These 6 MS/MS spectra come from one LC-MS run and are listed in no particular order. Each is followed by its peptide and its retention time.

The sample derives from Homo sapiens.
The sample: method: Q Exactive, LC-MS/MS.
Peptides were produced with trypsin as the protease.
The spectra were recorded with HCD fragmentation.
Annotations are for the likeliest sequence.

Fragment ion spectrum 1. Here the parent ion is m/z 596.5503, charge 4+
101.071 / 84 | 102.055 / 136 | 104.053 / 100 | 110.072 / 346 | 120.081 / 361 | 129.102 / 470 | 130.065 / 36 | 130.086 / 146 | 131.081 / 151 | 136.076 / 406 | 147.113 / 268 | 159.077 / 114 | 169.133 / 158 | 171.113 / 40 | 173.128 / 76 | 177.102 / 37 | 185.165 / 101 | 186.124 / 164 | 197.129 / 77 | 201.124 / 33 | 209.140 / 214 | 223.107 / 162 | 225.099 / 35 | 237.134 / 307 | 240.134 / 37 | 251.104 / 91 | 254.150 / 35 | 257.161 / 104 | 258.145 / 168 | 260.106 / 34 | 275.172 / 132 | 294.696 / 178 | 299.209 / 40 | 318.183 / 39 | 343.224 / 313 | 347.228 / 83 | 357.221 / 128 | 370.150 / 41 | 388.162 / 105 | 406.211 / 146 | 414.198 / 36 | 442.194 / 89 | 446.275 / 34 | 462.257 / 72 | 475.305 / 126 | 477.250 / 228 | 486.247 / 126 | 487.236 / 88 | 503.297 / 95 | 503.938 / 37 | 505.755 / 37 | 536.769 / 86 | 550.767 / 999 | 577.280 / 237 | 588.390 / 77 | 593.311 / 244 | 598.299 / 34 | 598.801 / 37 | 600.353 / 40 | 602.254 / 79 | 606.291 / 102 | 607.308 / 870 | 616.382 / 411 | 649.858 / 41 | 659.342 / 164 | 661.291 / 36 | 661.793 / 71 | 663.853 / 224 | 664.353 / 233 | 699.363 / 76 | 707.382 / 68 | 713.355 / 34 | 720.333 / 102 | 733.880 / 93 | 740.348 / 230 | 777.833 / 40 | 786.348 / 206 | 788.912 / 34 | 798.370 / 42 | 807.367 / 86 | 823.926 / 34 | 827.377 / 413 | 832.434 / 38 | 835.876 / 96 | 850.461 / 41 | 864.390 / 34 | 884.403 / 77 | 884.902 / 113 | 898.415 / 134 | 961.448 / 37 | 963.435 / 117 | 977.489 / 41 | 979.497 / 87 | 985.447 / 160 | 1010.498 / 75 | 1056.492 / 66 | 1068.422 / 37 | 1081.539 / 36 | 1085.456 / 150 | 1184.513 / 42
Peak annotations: 101.071 = immonium Q, 102.055 = immonium E, 104.053 = immonium M, 110.072 = immonium H, 120.081 = immonium F, 129.102 = y1-H2O+, 130.086 = y1-NH3+, 136.076 = immonium Y, 147.113 = y1+, 171.113 = b2+, 257.161 = y2-H2O+, 258.145 = y2-NH3+, 275.172 = y2+, 299.209 = b3+, 318.183 = int LGF, 357.221 = b7++, 370.150 = int YSH-H2O, 388.162 = int YSH, 406.211 = y3+, 446.275 = int KLGF, 477.250 = y4+, 588.390 = a6+, 606.291 = y5+, 616.382 = b6+, 649.858 = b12++, 661.291 = y11++, 707.382 = b13++, 720.333 = y6+, 777.833 = y13-NH3++, 786.348 = y13++, 788.912 = b14++, 807.367 = y7+, 832.434 = b15++, 835.876 = y14++, 884.403 = y15++, 884.902 = y15++ isotope, 1068.422 = y9-NH3+, 1085.456 = y9+, 1184.513 = y10+
Best match: LGKLGFPVYSHVDYSNEAMQK - 0.99
Probably co-isolated: HVVWHPSQELLASASYDDTVK, 4+, precursor 596.30. Ions: 237.134 = b2+, 347.228 = y3+, 462.257 = y4+, 577.280 = y5+, 659.342 = b5+, 740.348 = y6+, 827.377 = y7+, 898.415 = y8+, 985.447 = y9+
Eluted at 99.0 min

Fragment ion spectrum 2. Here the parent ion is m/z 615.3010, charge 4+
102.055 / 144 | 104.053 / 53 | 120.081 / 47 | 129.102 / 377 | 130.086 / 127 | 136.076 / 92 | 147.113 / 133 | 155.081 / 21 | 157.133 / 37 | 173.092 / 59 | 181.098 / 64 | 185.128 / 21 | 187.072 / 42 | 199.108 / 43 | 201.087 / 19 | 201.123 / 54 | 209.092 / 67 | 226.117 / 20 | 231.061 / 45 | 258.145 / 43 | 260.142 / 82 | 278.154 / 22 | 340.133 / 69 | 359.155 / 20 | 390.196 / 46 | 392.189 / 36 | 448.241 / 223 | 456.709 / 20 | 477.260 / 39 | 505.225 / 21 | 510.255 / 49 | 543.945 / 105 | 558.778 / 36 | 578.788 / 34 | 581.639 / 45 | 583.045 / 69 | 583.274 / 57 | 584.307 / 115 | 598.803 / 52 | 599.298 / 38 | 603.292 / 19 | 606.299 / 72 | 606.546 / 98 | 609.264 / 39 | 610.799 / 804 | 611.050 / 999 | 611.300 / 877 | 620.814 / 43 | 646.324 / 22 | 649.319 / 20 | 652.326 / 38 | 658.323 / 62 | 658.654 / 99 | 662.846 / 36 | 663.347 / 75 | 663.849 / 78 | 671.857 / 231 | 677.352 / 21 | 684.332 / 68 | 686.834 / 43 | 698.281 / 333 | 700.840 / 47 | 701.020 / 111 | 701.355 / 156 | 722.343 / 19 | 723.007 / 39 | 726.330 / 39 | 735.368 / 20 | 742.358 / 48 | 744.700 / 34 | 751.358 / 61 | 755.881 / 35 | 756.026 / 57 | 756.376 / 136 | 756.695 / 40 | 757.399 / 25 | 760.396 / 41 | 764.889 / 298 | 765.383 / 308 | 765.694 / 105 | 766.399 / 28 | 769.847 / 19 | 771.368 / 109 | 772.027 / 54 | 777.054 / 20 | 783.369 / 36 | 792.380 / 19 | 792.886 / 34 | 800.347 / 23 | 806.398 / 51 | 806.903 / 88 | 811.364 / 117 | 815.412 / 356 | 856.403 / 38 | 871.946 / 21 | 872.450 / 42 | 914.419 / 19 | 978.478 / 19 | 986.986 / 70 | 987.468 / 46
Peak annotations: 102.055 = a1+, 104.053 = immonium M, 129.102 = y1-H2O+, 130.086 = y1-NH3+, 147.113 = y1+, 187.072 = int GE, 199.108 = a2+, 209.092 = b2-H2O+, 231.061 = int DD, 258.145 = y2-H2O+, 260.142 = int MK, 340.133 = b3-H2O+, 359.155 = int KDD, 390.196 = y3+, 448.241 = y11+++, 456.709 = b8-H2O++, 505.225 = y4+, 543.945 = y14+++, 558.778 = y19++++, 581.639 = y15+++, 583.045 = y20++++, 610.799 = parent-H2O++++, 611.050 = parent-NH3++++, 611.300 = parent-NH3++++ isotope, 658.323 = y17+++, 658.654 = y17+++ isotope, 662.846 = y11-H2O++, 663.347 = y11-NH3++, 663.849 = y11-NH3++ isotope, 671.857 = y11++, 698.281 = b6-H2O+, 701.020 = y18+++, 701.355 = y18+++ isotope, 744.700 = y19+++, 755.881 = y13-H2O++, 756.376 = y13-NH3++, 764.889 = y13++, 771.368 = b20+++, 777.054 = y20+++, 806.903 = y14-NH3++, 811.364 = b7-H2O+, 815.412 = y14++, 986.986 = y17++
Best match: EPMKDDITGEPLIRRSDDNEK - 0.99
Eluted at 41.7 min

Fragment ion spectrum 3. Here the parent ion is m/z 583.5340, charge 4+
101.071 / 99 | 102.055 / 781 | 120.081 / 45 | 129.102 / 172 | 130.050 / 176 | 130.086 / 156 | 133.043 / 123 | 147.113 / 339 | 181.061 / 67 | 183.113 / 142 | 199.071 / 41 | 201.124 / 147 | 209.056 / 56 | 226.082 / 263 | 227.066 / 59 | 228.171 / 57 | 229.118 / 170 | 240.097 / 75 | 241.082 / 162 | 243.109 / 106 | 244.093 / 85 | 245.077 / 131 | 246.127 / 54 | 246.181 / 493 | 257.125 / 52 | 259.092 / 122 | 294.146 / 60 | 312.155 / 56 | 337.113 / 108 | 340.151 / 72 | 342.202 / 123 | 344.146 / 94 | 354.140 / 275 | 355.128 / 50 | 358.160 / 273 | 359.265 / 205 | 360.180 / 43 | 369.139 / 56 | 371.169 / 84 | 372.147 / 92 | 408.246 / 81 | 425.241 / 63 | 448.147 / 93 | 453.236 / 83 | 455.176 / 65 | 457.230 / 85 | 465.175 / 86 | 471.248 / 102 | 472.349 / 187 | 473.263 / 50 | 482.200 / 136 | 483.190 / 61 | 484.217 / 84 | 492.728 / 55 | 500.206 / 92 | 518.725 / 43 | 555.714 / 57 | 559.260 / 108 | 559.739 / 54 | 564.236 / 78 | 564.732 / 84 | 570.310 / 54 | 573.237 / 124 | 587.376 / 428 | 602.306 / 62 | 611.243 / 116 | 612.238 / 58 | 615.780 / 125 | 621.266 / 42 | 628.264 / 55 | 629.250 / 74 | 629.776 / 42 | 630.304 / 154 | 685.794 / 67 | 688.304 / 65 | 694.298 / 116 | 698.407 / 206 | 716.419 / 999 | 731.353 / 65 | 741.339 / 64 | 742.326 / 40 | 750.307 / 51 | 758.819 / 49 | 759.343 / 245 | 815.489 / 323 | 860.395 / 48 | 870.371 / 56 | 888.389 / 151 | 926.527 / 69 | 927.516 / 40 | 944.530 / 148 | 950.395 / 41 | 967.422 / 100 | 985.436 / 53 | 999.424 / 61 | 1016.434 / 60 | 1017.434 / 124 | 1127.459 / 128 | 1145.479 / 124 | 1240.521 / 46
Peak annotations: 101.071 = immonium Q, 102.055 = a1+, 129.102 = y1-H2O+, 130.086 = y1-NH3+, 133.043 = immonium C(cam), 147.113 = y1+, 201.124 = int EV-CO, 226.082 = b2-H2O+, 227.066 = b2-NH3+, 228.171 = y2-H2O+, 229.118 = int EV, 241.082 = int EE-H2O, 243.109 = int NQ, 244.093 = b2+, 245.077 = int ED, 246.181 = y2+, 257.125 = int QQ, 259.092 = int EE, 340.151 = int EEV-H2O, 342.202 = int DLI, 344.146 = int VED, 354.140 = b3-H2O+, 355.128 = b3-NH3+, 358.160 = int EEV, 359.265 = y3+, 371.169 = int NQQ, 372.147 = b3+, 408.246 = y7++, 457.230 = int VEDL, 471.248 = int LEEV, 472.349 = y4+, 482.200 = b4-H2O+, 484.217 = b8-H2O++, 500.206 = b4+, 564.236 = b9-H2O++, 573.237 = b9++, 587.376 = y5+, 611.243 = b5-H2O+, 621.266 = b10-NH3++, 629.250 = b5+, 629.776 = b10++, 694.298 = b11++, 698.407 = y6-H2O+, 716.419 = y6+, 750.307 = b12-NH3++, 758.819 = b12++, 815.489 = y7+, 926.527 = y8-H2O+, 944.530 = y8+, 967.422 = b8-H2O+, 985.436 = b8+, 1127.459 = b9-H2O+
Best match: ENQQEEARC(+57.02)LEEVEDLIVK - 0.99
Eluted at 171.0 min

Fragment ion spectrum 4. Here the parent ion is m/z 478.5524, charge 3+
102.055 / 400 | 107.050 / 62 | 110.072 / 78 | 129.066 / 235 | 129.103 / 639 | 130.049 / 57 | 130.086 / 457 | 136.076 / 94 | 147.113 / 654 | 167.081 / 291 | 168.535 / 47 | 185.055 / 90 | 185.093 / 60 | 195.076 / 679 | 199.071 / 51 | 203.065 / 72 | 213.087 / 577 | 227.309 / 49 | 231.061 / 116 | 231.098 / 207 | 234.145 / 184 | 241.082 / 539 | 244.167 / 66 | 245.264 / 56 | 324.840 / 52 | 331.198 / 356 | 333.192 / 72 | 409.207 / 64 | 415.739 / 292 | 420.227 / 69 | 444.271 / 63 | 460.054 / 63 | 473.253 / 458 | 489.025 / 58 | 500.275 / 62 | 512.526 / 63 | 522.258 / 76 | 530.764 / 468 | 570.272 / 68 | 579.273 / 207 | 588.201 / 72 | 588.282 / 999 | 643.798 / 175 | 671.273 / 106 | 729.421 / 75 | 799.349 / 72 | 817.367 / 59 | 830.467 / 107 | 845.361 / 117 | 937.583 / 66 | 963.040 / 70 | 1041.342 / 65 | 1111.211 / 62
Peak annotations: 102.055 = a1+, 129.103 = y1-H2O+, 130.086 = y1-NH3+, 147.113 = y1+, 167.081 = int PS-H2O, 185.093 = int PS, 203.065 = int DD-CO, 231.061 = int DD, 231.098 = a2+, 234.145 = y2+, 241.082 = b2-H2O+, 331.198 = y3+, 415.739 = y7++, 473.253 = y8++, 522.258 = y9-NH3++, 530.764 = y9++, 579.273 = y10-H2O++, 588.282 = y10++, 643.798 = y11-H2O++, 729.421 = y6+, 830.467 = y7+
Best match: EEDDDTERLPSK - 0.99
Eluted at 9.0 min

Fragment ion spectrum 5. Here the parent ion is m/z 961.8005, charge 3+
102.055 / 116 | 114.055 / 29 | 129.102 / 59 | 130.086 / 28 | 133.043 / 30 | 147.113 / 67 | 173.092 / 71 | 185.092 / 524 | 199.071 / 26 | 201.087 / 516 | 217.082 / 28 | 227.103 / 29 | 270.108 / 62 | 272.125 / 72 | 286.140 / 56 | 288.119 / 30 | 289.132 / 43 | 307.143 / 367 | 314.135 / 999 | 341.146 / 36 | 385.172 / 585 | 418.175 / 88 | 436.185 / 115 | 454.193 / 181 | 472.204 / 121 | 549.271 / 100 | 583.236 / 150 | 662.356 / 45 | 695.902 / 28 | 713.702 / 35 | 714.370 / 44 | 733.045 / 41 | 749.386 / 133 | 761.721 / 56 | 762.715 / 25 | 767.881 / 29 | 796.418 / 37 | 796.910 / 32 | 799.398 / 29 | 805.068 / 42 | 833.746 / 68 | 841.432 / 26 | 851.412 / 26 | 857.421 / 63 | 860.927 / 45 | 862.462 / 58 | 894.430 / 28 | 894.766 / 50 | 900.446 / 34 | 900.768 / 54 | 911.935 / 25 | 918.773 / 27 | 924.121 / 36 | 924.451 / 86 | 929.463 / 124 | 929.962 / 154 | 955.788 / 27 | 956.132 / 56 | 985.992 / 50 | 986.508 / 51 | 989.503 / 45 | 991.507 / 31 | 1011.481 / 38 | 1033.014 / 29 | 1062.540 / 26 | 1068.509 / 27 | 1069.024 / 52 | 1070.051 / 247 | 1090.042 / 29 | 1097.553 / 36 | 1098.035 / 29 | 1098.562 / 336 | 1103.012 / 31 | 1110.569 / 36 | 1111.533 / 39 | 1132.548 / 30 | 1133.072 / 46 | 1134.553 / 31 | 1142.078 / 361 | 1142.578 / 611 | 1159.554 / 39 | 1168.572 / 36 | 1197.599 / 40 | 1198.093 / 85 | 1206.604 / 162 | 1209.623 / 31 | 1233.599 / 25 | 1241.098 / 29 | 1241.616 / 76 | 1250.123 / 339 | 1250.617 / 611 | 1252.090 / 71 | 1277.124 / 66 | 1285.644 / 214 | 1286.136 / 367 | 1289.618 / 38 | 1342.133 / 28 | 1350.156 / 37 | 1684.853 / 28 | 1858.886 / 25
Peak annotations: 102.055 = immonium E, 114.055 = b1+, 129.102 = y1-H2O+, 130.086 = y1-NH3+, 133.043 = immonium C(cam), 147.113 = y1+, 173.092 = int AE-CO, 185.092 = b2+, 199.071 = int SE-H2O, 201.087 = int AE, 217.082 = int SE, 270.108 = int EAS-H2O, 272.125 = int AEA, 286.140 = a3+, 288.119 = int EAS, 289.132 = y2-H2O+, 307.143 = y2+, 314.135 = b3+, 385.172 = b4+, 418.175 = y3-H2O+, 436.185 = y3+, 454.193 = b5-H2O+, 472.204 = b5+, 549.271 = y4+, 583.236 = b6-H2O+, 662.356 = y5+, 749.386 = y6+, 796.418 = y13++, 857.421 = y23+++, 860.927 = y14++, 862.462 = y7+, 924.121 = y25+++, 924.451 = y25+++ isotope, 929.463 = y15++, 929.962 = y15++ isotope, 955.788 = parent-H2O+++, 956.132 = parent-NH3+++, 991.507 = y8+, 1062.540 = y9+, 1070.051 = y18++, 1090.042 = y19-NH3++, 1098.562 = y19++, 1103.012 = b21-NH3++, 1111.533 = b21++, 1133.072 = y20-H2O++, 1142.078 = y20++, 1142.578 = y20++ isotope, 1159.554 = b22-NH3++, 1197.599 = y21-H2O++, 1198.093 = y21-NH3++, 1206.604 = y21++, 1241.098 = y22-H2O++, 1241.616 = y22-NH3++, 1250.123 = y22++, 1250.617 = y22++ isotope, 1277.124 = y23-NH3++, 1285.644 = y23++, 1286.136 = y23++ isotope, 1350.156 = y24++
Best match: (+42.01)-AAEASESGPALHELMREAEISLLEC(+57.02)K - 0.99
Eluted at 209.0 min

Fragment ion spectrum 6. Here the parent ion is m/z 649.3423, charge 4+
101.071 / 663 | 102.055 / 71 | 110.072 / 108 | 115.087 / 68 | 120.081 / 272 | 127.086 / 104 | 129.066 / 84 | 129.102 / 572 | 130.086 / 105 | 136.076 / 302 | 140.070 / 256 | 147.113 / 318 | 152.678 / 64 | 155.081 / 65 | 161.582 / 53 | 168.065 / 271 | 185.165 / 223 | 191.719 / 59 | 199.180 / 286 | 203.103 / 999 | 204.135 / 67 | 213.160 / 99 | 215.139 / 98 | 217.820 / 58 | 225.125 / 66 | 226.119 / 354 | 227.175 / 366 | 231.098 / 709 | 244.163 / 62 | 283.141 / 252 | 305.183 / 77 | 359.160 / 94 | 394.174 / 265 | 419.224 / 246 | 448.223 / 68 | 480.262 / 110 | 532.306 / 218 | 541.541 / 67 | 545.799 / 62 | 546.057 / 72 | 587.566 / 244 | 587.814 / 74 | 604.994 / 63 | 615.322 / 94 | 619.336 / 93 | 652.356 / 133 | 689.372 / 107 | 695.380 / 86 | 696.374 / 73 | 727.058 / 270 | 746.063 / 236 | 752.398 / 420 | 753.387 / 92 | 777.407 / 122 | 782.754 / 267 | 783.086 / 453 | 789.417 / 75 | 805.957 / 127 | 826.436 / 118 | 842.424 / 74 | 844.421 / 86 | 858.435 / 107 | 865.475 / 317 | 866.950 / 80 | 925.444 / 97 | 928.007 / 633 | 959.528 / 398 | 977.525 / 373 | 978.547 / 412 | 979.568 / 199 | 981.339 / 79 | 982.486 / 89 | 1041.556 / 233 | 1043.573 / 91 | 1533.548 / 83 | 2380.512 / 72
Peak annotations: 101.071 = immonium Q, 102.055 = immonium E, 120.081 = immonium F, 127.086 = int GP-CO, 129.102 = y1-H2O+, 130.086 = y1-NH3+, 136.076 = immonium Y, 147.113 = y1+, 155.081 = int GP, 199.180 = int IL-CO, 203.103 = a2+, 204.135 = y2+, 226.119 = int PQ, 227.175 = int IL, 231.098 = b2+, 283.141 = int QGP, 305.183 = y3+, 359.160 = b3+, 419.224 = y4+, 532.306 = y5+, 695.380 = y6+, 727.058 = y19+++, 746.063 = y20+++, 752.398 = y7+, 805.957 = y14++, 865.475 = y8+, 928.007 = y16++, 977.525 = y17++, 978.547 = y9+, 1041.556 = y18++
Best match: TEQGPQVDETQFKKILGYINTGK - 0.99
Eluted at 163.5 min